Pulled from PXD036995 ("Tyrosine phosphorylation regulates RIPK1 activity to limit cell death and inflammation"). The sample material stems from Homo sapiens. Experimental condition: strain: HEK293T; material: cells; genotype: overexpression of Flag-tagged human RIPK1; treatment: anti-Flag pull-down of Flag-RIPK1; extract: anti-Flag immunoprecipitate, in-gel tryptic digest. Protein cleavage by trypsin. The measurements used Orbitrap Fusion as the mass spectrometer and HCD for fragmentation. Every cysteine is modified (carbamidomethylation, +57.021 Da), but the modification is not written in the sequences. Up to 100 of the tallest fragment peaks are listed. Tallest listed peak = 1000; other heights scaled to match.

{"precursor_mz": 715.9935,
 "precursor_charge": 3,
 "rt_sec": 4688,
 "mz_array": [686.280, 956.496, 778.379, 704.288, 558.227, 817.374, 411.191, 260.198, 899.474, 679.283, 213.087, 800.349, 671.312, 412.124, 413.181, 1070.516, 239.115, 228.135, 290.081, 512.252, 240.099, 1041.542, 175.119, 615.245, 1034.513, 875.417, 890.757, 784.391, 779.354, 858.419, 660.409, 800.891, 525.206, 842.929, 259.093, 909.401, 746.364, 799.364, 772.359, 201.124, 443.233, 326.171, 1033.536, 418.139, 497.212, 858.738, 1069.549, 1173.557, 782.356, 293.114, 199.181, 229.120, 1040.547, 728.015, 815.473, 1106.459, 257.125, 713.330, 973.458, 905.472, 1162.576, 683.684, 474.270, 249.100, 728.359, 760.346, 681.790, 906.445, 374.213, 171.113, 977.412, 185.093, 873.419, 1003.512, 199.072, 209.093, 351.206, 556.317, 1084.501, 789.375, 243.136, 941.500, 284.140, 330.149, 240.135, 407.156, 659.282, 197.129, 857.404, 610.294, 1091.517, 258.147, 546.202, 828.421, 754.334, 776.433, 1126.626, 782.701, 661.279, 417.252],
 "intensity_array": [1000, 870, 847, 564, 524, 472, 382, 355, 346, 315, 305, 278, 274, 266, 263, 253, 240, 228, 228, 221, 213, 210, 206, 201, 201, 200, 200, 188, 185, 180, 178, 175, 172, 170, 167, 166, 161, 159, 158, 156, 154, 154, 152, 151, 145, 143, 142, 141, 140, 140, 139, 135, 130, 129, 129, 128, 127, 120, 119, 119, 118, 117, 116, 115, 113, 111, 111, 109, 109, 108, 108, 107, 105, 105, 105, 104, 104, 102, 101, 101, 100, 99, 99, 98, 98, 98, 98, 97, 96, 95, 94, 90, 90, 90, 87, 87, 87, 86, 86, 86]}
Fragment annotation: -
Peptide matches: no confident match